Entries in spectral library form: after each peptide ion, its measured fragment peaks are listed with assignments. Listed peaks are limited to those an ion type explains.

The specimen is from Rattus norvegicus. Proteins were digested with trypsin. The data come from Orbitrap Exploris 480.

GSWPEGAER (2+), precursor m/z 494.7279
145.061 49 b2
159.092 999 imm(W)
175.119 400 y1
304.162 52 y2
329.661 248 y6^2+
432.220 212 y4
561.262 146 y5
658.315 959 y6
P(correct): 99%

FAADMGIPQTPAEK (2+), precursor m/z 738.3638
120.081 349 imm(F)
129.102 125 y1-H2O
147.113 56 y1
169.097 22 internal PA
189.069 18 internal MG
191.118 232 a2
219.113 334 b2
226.118 82 internal PQ
247.075 20 internal DM
258.108 62 internal AAD
276.156 36 y2
290.150 56 b3
302.153 24 internal MGI
304.096 49 internal DMG
327.166 132 internal PQT
347.193 27 y3
375.133 54 internal ADMG
399.187 19 internal TPAE
405.177 127 b4
417.178 22 internal DMGI
444.245 491 y4
495.256 27 internal PQTPA
545.293 155 y5
593.239 64 b6
624.297 52 internal PQTPAE
673.356 20 y6
678.327 29 a7
706.319 19 b7
770.404 999 y7
883.490 46 y8
940.510 162 y9
1071.552 64 y10
1186.581 58 y11
1257.615 52 y12
P(correct): 99%

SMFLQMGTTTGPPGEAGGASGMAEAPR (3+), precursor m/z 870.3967
120.081 999 imm(F)
175.119 430 y1
191.084 214 a2
219.080 373 b2
343.209 276 y3
366.148 564 b3
381.178 231 internal PPGE
479.231 197 b4
543.289 270 y5
674.327 215 y6
731.350 476 y7
818.381 702 y8
889.416 204 y9
946.443 330 y10
1003.462 984 y11
1074.498 626 y12
1260.563 213 y14
1357.617 579 y15
1454.668 820 y16
1511.686 294 y17
P(correct): 99%

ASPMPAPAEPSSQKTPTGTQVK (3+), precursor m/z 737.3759
129.102 703 y1-H2O
131.082 69 a2
147.113 145 y1
159.077 92 b2
238.119 422 b3-H2O
240.134 84 internal APA
256.129 162 b3
266.150 60 internal PAP
298.140 438 internal PAE
337.186 78 internal PAPA
397.192 60 internal PMPA
466.230 235 internal PAPAE
535.299 250 y10-H2O^2+
730.410 422 y7
831.458 180 y8
959.552 87 y9
1358.728 904 y13
1487.770 152 y14
1558.812 74 y15
1655.860 999 y16
1726.896 204 y17
1823.951 567 y18
1954.980 59 y19
P(correct): 99%

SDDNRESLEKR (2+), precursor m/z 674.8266
175.071 20 a2
175.119 712 y1
203.066 35 b2
240.134 37 internal EK-H2O
258.145 26 internal EK
303.214 720 y2
432.257 29 y3
459.263 26 y7^2+
507.770 118 y8-NH3^2+
516.283 999 y8^2+
565.284 77 y9-NH3^2+
573.796 621 y9^2+
588.233 34 b5
622.798 27 y10-NH3^2+
632.373 111 y5
665.821 179 p-H2O^2+
666.315 534 p-NH3^2+
717.280 44 b6
761.415 97 y6
804.311 21 b7
889.404 34 a8
900.490 21 y7-NH3
917.396 59 b8
1018.443 117 a9
1046.438 482 b9
1174.534 317 b10
P(correct): 99%